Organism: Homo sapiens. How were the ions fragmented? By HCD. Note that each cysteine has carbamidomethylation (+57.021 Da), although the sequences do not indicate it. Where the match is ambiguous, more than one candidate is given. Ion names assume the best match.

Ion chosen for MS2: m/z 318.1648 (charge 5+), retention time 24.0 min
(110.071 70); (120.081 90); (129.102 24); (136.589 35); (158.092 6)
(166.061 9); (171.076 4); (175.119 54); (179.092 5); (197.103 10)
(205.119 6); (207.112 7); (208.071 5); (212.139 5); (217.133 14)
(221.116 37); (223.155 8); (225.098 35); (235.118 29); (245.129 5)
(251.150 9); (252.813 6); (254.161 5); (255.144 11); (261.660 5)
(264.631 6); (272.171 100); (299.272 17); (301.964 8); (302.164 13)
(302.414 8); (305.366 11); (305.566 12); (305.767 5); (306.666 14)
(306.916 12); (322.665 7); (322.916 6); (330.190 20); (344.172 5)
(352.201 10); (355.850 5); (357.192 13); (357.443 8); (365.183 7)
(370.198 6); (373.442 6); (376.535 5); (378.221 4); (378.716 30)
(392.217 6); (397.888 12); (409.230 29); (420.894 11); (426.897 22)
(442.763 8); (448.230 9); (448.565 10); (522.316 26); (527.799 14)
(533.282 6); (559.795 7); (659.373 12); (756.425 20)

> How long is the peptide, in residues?
It contains 13 residues.

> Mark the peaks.
- 175.12: y1 +R
- 272.17: y2 +P
- 136.59: y2^2+
- 409.23: y3 +H
- 205.12: y3^2+
- 522.32: y4 +L
- 261.66: y4^2+
- 659.37: y5 +H
- 330.19: y5^2+
- 756.43: y6 +P
- 378.72: y6^2+
- 252.81: y6^3+
- 442.76: y7^2+ +K
- 559.80: y9^2+ +SM(ox)
- 448.23: y11^3+ +SH
- 245.13: b2 +PF
- 158.09: y1-NH3
- 254.16: y2-H2O
- 255.14: y2-NH3
- 527.80: y9-CH4SO^2+
- 217.13: a2
- 305.37: prec-CH4SO^5+
- 197.10: internal SH-CO
- 223.16: internal HL-CO
- 225.10: internal SH
- 235.12: internal PH
- 251.15: internal HL
- 110.07: imm(H)
- 120.08: imm(F)
- 305.57: prec-CH4SO^5+ M+1
- 305.77: prec-CH4SO^5+ M+2
- 448.57: y11^3+ M+1

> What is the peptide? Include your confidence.
PFSHSM(ox)KPHLHPR (prob. 0.99)

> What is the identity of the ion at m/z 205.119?
The identity of the m/z 205.119 peak is y3^2+: the last 3 residues (HPR), charge 2+.